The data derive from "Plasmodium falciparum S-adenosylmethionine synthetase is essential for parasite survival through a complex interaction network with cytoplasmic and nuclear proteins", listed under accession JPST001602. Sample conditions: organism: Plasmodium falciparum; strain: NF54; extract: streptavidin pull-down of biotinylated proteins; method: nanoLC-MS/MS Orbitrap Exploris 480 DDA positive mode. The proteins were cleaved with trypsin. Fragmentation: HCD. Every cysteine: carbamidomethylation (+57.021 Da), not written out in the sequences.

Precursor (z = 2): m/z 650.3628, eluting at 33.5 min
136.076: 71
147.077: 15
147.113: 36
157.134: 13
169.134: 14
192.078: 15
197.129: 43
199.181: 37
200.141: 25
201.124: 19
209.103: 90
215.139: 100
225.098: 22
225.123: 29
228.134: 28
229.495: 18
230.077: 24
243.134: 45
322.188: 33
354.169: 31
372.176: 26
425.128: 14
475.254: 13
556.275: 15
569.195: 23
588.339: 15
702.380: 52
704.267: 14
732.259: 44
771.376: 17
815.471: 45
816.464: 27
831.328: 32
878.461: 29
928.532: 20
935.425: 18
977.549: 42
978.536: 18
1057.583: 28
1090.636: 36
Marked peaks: 147.11 -> y1 +K; 475.25 -> y4 +DNV; 588.34 -> y5 +I; 702.38 -> y6 +N; 815.47 -> y7 +I; 928.53 -> y8 +I; 1057.58 -> y9 +E; 243.13 -> b2 +EL; 372.18 -> b3 +E; 225.12 -> b2-H2O; 354.17 -> b3-H2O; 215.14 -> a2
Proposed sequence: ELEIINIDNVK (prob. 99%)
PTMs: none
Error: +2.2 ppm
Matched intensity: 36%
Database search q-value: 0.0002